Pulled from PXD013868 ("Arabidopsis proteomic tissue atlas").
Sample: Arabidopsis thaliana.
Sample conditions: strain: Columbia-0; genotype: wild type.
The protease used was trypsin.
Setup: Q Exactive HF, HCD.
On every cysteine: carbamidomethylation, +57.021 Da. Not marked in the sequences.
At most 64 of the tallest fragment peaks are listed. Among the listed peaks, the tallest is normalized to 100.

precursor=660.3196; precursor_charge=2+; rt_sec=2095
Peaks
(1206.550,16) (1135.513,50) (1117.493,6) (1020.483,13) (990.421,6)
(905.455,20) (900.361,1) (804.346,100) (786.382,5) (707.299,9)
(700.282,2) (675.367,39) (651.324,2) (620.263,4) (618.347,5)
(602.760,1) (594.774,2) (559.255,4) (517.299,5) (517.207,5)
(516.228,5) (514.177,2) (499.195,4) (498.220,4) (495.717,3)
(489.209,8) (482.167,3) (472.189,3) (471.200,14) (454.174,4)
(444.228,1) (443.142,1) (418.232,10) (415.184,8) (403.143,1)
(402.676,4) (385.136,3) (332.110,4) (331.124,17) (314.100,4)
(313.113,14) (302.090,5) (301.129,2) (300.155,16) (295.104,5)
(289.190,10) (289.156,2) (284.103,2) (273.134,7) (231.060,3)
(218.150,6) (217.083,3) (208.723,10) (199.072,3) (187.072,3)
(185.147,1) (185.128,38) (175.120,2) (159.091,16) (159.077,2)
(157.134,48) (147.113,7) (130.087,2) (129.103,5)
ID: LADDTQ(deam)GTVEAAK (0.99)
Calculated mass: 1318.6252 Da | Cleavages seen: 12 of 12 | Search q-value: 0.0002 | Neutral mass: 1318.625 Da
Ions assigned:
y1-H2O	129.103
y1-NH3	130.087
y1	147.113
a2	157.134
internal-GT	159.077
b2	185.128
internal-AD	187.072
internal-DT-H2O	199.072
internal-DT	217.083
y2	218.150
internal-DD	231.060
y3	289.190
b3	300.155
internal-DDT-H2O	314.100
internal-DDT	332.110
internal-ADDT	403.143
b4	415.184
y4	418.232
y9-H2O²⁺	444.228
b5-H2O	498.220
b5	516.228
y5	517.299
y11-H2O²⁺	559.255
y12-H2O²⁺	594.774
y6	618.347
y7	675.367
y9	905.455
y10	1020.483
y11-H2O	1117.493
y11	1135.513
y12	1206.550